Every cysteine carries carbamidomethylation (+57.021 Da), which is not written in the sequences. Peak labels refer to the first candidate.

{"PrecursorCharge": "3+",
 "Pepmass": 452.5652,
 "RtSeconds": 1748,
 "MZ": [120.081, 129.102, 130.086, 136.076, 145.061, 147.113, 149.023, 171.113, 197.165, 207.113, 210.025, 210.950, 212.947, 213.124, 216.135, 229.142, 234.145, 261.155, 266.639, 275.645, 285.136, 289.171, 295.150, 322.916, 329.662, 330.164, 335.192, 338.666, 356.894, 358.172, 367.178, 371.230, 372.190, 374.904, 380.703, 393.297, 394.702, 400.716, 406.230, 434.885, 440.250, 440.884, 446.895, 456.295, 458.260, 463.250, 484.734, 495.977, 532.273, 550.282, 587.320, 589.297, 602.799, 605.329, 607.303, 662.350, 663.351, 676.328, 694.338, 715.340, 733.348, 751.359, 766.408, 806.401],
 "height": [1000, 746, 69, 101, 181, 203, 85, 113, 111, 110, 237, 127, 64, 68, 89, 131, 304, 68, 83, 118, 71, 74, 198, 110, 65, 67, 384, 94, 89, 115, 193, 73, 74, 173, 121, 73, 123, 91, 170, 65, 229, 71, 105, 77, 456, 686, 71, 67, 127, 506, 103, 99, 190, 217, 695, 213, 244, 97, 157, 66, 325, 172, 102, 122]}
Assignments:
ion	m/z
Imm-F	120.081
y1-H2O	129.102
y7	607.303
y5	463.250
y6	550.282
b4	458.260
y3	335.192
y9-H2O	733.348
y2	234.145
b4-H2O	440.250
b5	605.329
b6	662.350
y1	147.113
y7-H2O 2+	295.150
y9-H2O 2+	367.178
GS internal	145.061
y9	751.359
y4	406.230
y8	694.338
y6-H2O	532.273
b8-H2O 2+	394.702
b8	806.401
y6 2+	275.645
b5-H2O	587.320
y7-H2O	589.297
y8-H2O	676.328
y8-H2O 2+	338.666
y2-H2O	216.135
y6-H2O 2+	266.639
b3	371.230
y1-NH3	130.086
IES internal	330.164
Top candidate: KIESFGSGSGATSK, high, 99%
Mods: none
Chemical formula: C57H94N16O22
Calculated monoisotopic mass: 1354.6729 Da
Precursor error: +0.7 ppm
Bonds covered: 11 of 13
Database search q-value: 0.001
Source protein: Peptidyl-prolyl cis-trans isomerase (CYP1, P22011)
Taxon: Candida albicans
Residues whose order the peaks leave open: K1-E3

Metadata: Organism of origin: Candida albicans. Sample details: strain: SC5314; material: biofilm-derived extracellular vesicles; medium: RPMI 1640 with HEPES; time: 48 h biofilm growth. Proteins were proteolysed with trypsin. The spectra were recorded on Q Exactive HF.